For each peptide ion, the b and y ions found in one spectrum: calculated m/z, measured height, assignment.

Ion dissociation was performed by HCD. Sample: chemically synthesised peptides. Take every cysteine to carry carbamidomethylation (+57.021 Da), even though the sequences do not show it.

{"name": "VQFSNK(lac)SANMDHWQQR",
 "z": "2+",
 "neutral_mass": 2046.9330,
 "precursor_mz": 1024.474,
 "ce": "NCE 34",
 "peaks": [[175.119, 523, "y1"], [228.134, 1000, "b2"], [303.178, 163, "y2"], [375.203, 130, "b3"], [431.236, 327, "y3"], [617.315, 394, "y4"], [754.374, 881, "y5"], [869.401, 180, "y6"], [910.910, 123, "y14++"], [1000.442, 155, "y7"], [1114.485, 212, "y8"], [1185.522, 344, "y9"], [1272.554, 720, "y10"], [1472.670, 118, "y11"], [1586.713, 121, "y12"], [1673.745, 250, "y13"]]}

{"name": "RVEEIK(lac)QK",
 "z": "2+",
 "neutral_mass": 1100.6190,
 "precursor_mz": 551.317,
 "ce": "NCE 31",
 "peaks": [[147.113, 884, "y1"], [256.177, 18, "b2"], [275.171, 346, "y2"], [359.211, 11, "y5++"], [385.219, 115, "b3"], [414.235, 158, "b6++"], [423.732, 5, "y6++"], [475.287, 334, "y3"], [478.264, 20, "b7++"], [514.262, 488, "b4"], [588.372, 179, "y4"], [627.346, 738, "b5"], [717.414, 65, "y5"], [827.462, 1000, "b6"], [846.457, 12, "y6"], [945.525, 79, "y7"], [955.521, 552, "b7"]]}

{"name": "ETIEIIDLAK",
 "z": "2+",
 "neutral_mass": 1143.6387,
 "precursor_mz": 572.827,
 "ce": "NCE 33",
 "peaks": [[147.113, 442, "y1"], [218.150, 351, "y2"], [231.098, 395, "b2"], [331.234, 322, "y3"], [344.182, 81, "b3"], [401.239, 70, "y7++"], [446.261, 463, "y4"], [559.345, 702, "y5"], [672.429, 841, "y6"], [801.472, 1000, "y7"], [914.556, 349, "y8"]]}

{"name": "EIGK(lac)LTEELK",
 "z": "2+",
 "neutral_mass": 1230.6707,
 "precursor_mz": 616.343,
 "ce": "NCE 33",
 "peaks": [[147.113, 187, "y1"], [243.134, 136, "b2"], [260.197, 224, "y2"], [300.155, 18, "b3"], [389.239, 105, "y3"], [466.769, 52, "y7++"], [495.279, 25, "y8++"], [500.271, 88, "b4"], [518.282, 163, "y4"], [551.821, 29, "y9++"], [613.356, 12, "b5"], [619.330, 604, "y5"], [714.403, 85, "b6"], [732.414, 1000, "y6"], [932.530, 111, "y7"], [989.551, 983, "y8"], [1102.635, 12, "y9"]]}

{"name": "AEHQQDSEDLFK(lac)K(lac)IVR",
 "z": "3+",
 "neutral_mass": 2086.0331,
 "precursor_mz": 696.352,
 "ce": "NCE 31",
 "peaks": [[175.119, 833, "y1"], [233.606, 7, "b4++"], [274.187, 515, "y2"], [294.197, 142, "y4++"], [338.146, 92, "b3"], [355.149, 84, "b6++"], [387.271, 342, "y3"], [394.255, 216, "y5++"], [398.665, 62, "b7++"], [463.186, 37, "b8++"], [466.204, 176, "b4"], [467.790, 198, "y6++"], [520.699, 238, "b9++"], [524.332, 29, "y7++"], [577.241, 13, "b10++"], [581.845, 11, "y8++"], [587.388, 867, "y4"], [594.263, 150, "b5"], [646.366, 8, "y9++"], [650.776, 4, "b11++"], [709.290, 173, "b6"], [750.834, 13, "b12++"], [787.504, 1000, "y5"], [796.322, 95, "b7"], [811.425, 80, "y12++"], [850.892, 15, "b13++"], [925.365, 103, "b8"], [934.572, 855, "y6"], [943.984, 3, "y14++"], [1008.505, 6, "y15++"], [1040.392, 567, "b9"], [1047.656, 160, "y7"], [1153.476, 228, "b10"], [1162.683, 125, "y8"], [1291.726, 22, "y9"], [1300.544, 95, "b11"], [1378.758, 1, "y10"], [1500.660, 72, "b12"]]}

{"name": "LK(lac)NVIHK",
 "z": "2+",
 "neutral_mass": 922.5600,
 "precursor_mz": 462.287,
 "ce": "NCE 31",
 "peaks": [[147.113, 750, "y1"], [284.172, 711, "y2"], [314.207, 570, "b2"], [397.256, 241, "y3"], [405.745, 232, "y6++"], [428.250, 213, "b3"], [496.324, 133, "y4"], [527.319, 335, "b4"], [610.367, 1000, "y5"], [640.403, 138, "b5"], [777.462, 87, "b6"], [810.483, 539, "y6"]]}

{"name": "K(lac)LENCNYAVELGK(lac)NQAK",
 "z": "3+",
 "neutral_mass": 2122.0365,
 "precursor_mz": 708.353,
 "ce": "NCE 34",
 "peaks": [[147.113, 113, "y1"], [218.150, 96, "y2"], [279.150, 10, "b4++"], [314.207, 145, "b2"], [330.687, 12, "y5++"], [346.208, 84, "y3"], [359.198, 36, "y6++"], [415.740, 65, "y7++"], [443.250, 95, "b3"], [460.251, 302, "y4"], [557.293, 160, "b4"], [582.771, 31, "b9++"], [660.367, 158, "y5"], [717.324, 41, "b5"], [717.389, 1000, "y6"], [783.883, 16, "y13++"], [830.473, 521, "y7"], [959.516, 486, "y8"], [1058.584, 319, "y9"], [1129.621, 133, "y10"]]}

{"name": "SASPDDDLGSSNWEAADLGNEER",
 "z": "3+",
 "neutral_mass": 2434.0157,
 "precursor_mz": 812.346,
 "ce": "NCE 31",
 "peaks": [[175.119, 1000, "y1"], [246.108, 133, "b3"], [304.162, 177, "y2"], [343.161, 217, "b4"], [433.204, 59, "y3"], [547.247, 302, "y4"], [573.215, 52, "b6"], [604.269, 431, "y5"], [717.353, 730, "y6"], [745.829, 23, "y13++"], [801.326, 188, "b8"], [832.380, 520, "y7"], [858.348, 64, "b9"], [874.398, 30, "y16++"], [903.417, 467, "y8"], [945.380, 156, "b10"], [974.454, 477, "y9"], [1032.412, 34, "b11"], [1095.464, 16, "y20++"], [1103.496, 88, "y10"], [1146.455, 41, "b12"], [1174.499, 81, "y22++"], [1332.534, 9, "b13"], [1461.576, 16, "b14"], [1718.678, 80, "b17"]]}

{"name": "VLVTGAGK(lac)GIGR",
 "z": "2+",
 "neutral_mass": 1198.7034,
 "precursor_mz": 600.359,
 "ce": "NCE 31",
 "peaks": [[175.119, 301, "y1"], [213.160, 1000, "b2"], [232.140, 151, "y2"], [312.228, 129, "b3"], [345.224, 9, "y3"], [394.225, 52, "y8++"], [399.740, 11, "b8++"], [402.246, 213, "y4"], [413.276, 30, "b4"], [428.250, 37, "b9++"], [444.749, 67, "y9++"], [470.297, 3, "b5"], [494.283, 37, "y10++"], [602.362, 55, "y5"], [659.383, 285, "y6"], [730.421, 147, "y7"], [787.442, 521, "y8"], [798.472, 13, "b8"], [888.490, 832, "y9"], [987.558, 431, "y10"], [1100.642, 27, "y11"]]}

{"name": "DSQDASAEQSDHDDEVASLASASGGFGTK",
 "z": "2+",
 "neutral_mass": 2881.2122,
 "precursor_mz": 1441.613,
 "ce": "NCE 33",
 "peaks": [[248.160, 325, "y2"], [305.182, 541, "y3"], [452.250, 459, "y4"], [509.272, 330, "y5"], [566.293, 772, "y6"], [653.325, 822, "y7"], [724.362, 556, "y8"], [811.394, 1000, "y9"], [882.432, 885, "y10"], [1082.548, 613, "y12"]]}

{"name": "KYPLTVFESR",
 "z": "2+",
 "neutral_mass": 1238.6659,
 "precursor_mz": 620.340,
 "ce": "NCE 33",
 "peaks": [[175.119, 290, "y1"], [262.151, 114, "y2"], [292.166, 81, "b2"], [391.194, 27, "y3"], [474.761, 157, "y8++"], [538.262, 115, "y4"], [556.293, 100, "y9++"], [637.330, 95, "y5"], [738.378, 296, "y6"], [851.462, 117, "y7"], [948.515, 1000, "y8"], [1111.578, 189, "y9"]]}

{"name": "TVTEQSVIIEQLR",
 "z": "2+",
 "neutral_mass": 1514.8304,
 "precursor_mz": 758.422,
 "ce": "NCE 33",
 "peaks": [[175.119, 1000, "y1"], [201.123, 767, "b2"], [288.203, 152, "y2"], [302.171, 228, "b3"], [416.262, 347, "y3"], [545.304, 479, "y4"], [658.388, 317, "y5"], [771.472, 252, "y6"]]}

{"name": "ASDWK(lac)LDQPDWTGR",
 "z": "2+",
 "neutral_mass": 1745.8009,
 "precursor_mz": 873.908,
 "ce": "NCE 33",
 "peaks": [[159.076, 32, "b2"], [175.119, 193, "y1"], [232.140, 157, "y2"], [274.103, 156, "b3"], [333.188, 211, "y3"], [460.183, 133, "b4"], [519.267, 553, "y4"], [634.294, 92, "y5"], [660.299, 176, "b5"], [731.347, 1000, "y6"], [773.383, 42, "b6"], [859.406, 667, "y7"], [888.410, 35, "b7"], [974.433, 722, "y8"], [1087.517, 988, "y9"], [1287.633, 427, "y10"], [1473.712, 44, "y11"], [1588.739, 25, "y12"]]}

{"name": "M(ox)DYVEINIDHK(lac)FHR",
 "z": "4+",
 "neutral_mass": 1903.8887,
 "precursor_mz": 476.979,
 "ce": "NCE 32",
 "peaks": [[156.593, 12, "y2++"], [175.119, 525, "y1"], [263.070, 504, "b2"], [266.145, 24, "y5+++"], [312.178, 260, "y2"], [342.182, 42, "y7+++"], [398.714, 630, "y5++"], [426.133, 576, "b3"], [456.228, 562, "y6++"], [459.246, 568, "y3"], [512.770, 607, "y7++"], [525.201, 393, "b4"], [548.283, 41, "y12+++"], [569.791, 1000, "y8++"], [626.333, 376, "y9++"], [654.244, 362, "b5"], [659.362, 192, "y4"], [690.855, 118, "y10++"], [740.389, 21, "y11++"], [767.328, 23, "b6"], [796.421, 305, "y5"], [911.448, 183, "y6"], [1024.532, 28, "y7"], [1138.575, 32, "y8"]]}